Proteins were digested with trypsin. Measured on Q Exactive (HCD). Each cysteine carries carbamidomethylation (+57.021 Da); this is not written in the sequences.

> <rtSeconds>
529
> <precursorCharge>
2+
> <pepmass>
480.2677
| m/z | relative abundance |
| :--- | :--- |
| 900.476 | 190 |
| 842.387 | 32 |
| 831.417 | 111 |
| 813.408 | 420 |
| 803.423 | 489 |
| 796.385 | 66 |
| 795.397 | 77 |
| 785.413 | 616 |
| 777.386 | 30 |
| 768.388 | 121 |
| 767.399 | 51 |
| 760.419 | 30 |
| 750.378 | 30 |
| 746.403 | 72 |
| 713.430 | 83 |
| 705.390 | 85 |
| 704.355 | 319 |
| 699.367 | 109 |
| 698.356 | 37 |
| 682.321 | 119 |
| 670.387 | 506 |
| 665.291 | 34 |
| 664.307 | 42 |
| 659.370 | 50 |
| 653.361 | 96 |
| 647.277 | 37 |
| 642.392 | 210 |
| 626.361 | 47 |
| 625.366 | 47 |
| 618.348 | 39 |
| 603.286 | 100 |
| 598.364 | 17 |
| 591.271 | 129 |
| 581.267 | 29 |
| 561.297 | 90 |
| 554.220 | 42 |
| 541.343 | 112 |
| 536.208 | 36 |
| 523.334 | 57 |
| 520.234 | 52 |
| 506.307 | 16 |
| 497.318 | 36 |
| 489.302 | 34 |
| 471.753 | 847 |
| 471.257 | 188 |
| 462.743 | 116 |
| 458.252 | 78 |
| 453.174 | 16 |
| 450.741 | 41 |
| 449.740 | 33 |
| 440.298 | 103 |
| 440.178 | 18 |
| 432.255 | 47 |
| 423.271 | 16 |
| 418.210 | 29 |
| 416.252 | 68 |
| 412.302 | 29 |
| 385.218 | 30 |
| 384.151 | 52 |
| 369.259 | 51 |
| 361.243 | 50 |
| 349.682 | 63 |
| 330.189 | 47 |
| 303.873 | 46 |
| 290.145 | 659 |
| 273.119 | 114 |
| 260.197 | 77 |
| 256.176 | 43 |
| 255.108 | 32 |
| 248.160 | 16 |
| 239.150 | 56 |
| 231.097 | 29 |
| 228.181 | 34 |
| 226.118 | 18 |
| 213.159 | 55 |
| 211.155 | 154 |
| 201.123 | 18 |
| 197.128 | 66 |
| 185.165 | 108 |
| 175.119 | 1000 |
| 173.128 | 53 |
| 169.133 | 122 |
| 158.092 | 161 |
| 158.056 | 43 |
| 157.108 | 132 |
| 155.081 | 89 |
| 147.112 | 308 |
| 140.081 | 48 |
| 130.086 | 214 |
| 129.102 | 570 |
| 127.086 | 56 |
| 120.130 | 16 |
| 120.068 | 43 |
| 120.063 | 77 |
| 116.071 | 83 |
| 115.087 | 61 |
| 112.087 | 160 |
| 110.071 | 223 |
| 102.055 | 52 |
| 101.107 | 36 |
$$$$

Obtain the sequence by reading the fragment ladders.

The precursor, m/z 480.2677 with charge state 2+, has neutral mass 958.521 Da.

y ions read from the C-terminal end; the starting point is water plus a proton (19.018):
y1 175.119: +156.101 = R
y2 290.145: +115.026 = D
y4 520.234: +230.089 = possibly E + T, or M + V
y5 591.271: +71.037 = A
y6 704.355: +113.084 = L/I
y7 803.423: +99.068 = V
Subtract the last y ion from the whole peptide (MH+): 156.11 = R

b ions in order from the N-terminus, measured from a proton (1.007):
b2 256.176: +255.169 = possibly R + V
b3 369.259: +113.083 = L/I
b4 440.298: +71.039 = A
b5 541.343: +101.045 = T
b6 670.387: +129.044 = E
b7 785.413: +115.026 = D
The whole peptide (MH+ - H2O) lies 156.10 above the last b ion, matching R

Matched to RVLATEDR, 958.520 Da calc. The mass differences alone cannot distinguish L from I.

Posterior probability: 99%
Annotation: 175.119 = y1, 290.145 = y2, 520.234 = y4, 591.271 = y5, 704.355 = y6, 803.423 = y7, 256.176 = b2, 369.259 = b3, 440.298 = b4, 541.343 = b5, 670.387 = b6, 785.413 = b7, 157.108 = y1-H2O, 158.092 = y1-NH3, 273.119 = y2-NH3, 239.150 = b2-NH3, 423.271 = b4-NH3, 523.334 = b5-H2O, 653.361 = b6-NH3, 767.399 = b7-H2O, 768.388 = b7-NH3, 228.181 = a2, 412.302 = a4, 642.392 = a6, 471.257 = parent-H2O(2+), 471.753 = parent-NH3(2+), 185.165 = int(VL-CO), 213.159 = int(VL), 231.097 = int(TE), 102.055 = E immonium, 112.087 = R-NH3 immonium